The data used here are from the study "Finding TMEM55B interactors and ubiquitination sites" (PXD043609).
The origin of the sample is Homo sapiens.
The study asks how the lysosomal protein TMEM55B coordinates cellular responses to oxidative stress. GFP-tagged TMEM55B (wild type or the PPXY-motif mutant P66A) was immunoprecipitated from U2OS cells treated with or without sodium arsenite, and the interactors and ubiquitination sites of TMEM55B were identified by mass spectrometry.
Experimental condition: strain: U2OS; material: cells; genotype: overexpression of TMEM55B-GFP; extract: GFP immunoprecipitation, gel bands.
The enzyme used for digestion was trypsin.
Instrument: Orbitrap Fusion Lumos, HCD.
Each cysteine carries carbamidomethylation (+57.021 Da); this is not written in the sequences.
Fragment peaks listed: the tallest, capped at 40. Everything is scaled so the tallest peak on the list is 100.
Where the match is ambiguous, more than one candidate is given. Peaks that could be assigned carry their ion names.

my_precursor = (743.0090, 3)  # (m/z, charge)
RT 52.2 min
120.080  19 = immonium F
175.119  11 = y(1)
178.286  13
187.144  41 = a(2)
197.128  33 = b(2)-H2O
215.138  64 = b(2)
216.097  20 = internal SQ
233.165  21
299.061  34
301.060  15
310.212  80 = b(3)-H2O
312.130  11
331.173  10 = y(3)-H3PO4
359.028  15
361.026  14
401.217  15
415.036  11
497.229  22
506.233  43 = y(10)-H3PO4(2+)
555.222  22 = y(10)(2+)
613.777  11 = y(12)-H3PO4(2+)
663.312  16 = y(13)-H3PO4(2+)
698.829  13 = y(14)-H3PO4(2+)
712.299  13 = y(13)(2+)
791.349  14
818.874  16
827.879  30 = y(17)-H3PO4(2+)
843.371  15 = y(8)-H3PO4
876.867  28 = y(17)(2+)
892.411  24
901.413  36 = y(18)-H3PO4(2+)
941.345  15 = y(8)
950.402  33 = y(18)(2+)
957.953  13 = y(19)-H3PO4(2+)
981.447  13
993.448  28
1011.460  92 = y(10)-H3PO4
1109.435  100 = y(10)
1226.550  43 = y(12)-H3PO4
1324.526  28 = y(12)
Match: LTIFGNSAVSQPASSSNHS[Phospho]SR - 45% or LTIFGNSAVSQPASSSNHSS[Phospho]R - 40% or LTIFGNSAVSQPASSS[Phospho]NHSSR - 5%
The fragments leave the site open.
From protein: E3 ubiquitin-protein ligase NEDD4 (NEDD4, P46934) | Residues: 724-744 | Species: Homo sapiens